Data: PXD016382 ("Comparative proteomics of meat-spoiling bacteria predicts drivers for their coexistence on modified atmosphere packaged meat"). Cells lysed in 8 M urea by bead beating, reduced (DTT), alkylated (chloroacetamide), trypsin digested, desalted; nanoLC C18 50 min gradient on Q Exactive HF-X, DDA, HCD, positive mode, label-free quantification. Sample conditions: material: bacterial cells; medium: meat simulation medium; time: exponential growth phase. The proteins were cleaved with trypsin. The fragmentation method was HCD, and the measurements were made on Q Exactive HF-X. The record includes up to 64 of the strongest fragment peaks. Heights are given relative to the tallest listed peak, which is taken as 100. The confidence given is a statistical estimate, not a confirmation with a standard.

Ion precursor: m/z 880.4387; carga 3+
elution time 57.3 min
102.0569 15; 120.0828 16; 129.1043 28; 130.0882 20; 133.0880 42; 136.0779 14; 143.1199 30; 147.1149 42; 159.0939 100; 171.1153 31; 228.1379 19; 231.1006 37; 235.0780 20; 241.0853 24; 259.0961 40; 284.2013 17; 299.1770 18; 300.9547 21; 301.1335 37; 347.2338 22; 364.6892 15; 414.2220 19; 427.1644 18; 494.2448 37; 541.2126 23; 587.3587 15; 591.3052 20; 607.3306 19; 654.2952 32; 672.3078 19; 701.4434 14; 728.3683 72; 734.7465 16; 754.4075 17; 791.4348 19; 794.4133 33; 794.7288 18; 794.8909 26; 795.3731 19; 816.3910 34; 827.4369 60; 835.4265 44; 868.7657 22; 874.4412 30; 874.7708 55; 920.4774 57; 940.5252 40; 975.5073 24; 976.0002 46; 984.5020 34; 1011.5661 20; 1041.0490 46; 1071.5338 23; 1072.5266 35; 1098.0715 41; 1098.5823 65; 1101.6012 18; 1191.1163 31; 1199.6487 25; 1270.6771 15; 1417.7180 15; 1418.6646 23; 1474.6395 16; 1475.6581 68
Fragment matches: 147.1149 (y_1), 347.2338 (y_3), 591.3052 (y_5), 728.3683 (y_6), 364.6892 (y_6^2), 827.4369 (y_7), 414.2220 (y_7^2), 940.5252 (y_8), 1011.5661 (y_9), 1098.5823 (y_10), 1199.6487 (y_11), 1270.6771 (y_12), 835.4265 (y_15^2), 920.4774 (y_17^2), 984.5020 (y_18^2), 1041.0490 (y_19^2), 1098.0715 (y_20^2), 1191.1163 (y_21^2), 794.4133 (y_21^3), 259.0961 (b_2), 672.3078 (b_5), 129.1043 (y_1-H2O), 130.0882 (y_1-NH3), 975.5073 (y_18-H2O^2), 976.0002 (y_18-NH3^2), 241.0853 (b_2-H2O), 427.1644 (b_3-H2O), 541.2126 (b_4-H2O), 654.2952 (b_5-H2O), 102.0569 (a_1), 231.1006 (a_2), 874.4412 (prec-H2O^3), 874.7708 (prec-NH3^3), 143.1199 (int(GI-CO)), 171.1153 (int(GI)), 228.1379 (int(NL)), 284.2013 (int(AIV)), 299.1770 (int(LQG)), 301.1335 (int(WN)), 120.0828 (imm(F)), 159.0939 (imm(W))
Ranking:
  EEWNLQGIHDFATSAIVHEDSLK - 99%
Monoisotopic mass: 2638.2663 Da | Precursor error: +10.6 ppm | Matched intensity: 71% | Bond coverage: 16 of 22 | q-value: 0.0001 | Protein's organism: Carnobacterium divergens | Measured neutral mass: 2638.294 Da | Order not fixed by the main ion series: G7-I8, H9-F11, E19-D20, S21-L22